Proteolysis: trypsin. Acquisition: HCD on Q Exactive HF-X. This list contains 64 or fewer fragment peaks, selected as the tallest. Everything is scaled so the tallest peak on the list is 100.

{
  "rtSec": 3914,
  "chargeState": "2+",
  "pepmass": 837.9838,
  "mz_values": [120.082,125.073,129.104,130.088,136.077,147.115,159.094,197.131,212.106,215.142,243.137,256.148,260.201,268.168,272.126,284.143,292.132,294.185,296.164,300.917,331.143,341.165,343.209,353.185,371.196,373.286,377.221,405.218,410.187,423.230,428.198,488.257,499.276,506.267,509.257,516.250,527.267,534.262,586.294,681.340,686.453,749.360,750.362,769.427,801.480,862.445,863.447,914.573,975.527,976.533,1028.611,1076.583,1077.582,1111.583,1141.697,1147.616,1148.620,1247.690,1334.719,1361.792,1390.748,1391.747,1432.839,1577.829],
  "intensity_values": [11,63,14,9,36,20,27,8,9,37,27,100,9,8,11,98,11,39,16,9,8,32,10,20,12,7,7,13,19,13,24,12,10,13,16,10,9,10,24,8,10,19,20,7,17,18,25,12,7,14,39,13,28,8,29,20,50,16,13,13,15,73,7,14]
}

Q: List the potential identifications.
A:
1. ELAGYINLDALEILK 99%

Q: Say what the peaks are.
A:
| m/z | ion |
|---|---|
| 147.115 | y1 |
| 260.201 | y2 |
| 373.286 | y3 |
| 686.453 | y6 |
| 801.480 | y7 |
| 914.573 | y8 |
| 1028.611 | y9 |
| 1141.697 | y10 |
| 1361.792 | y12 |
| 243.137 | b2 |
| 371.196 | b4 |
| 534.262 | b5 |
| 129.104 | y1-18 |
| 130.088 | y1-17 |
| 296.164 | b3-18 |
| 353.185 | b4-18 |
| 516.250 | b5-18 |
| 215.142 | a2 |
| 506.267 | a5 |
| 292.132 | int(AGY) |
| 405.218 | int(LAGY) |
| 136.077 | Imm-Y |

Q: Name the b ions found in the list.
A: b2, b4 and b5.

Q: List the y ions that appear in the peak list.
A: y1, y2, y3, y6, y7, y8, y9, y10 and y12.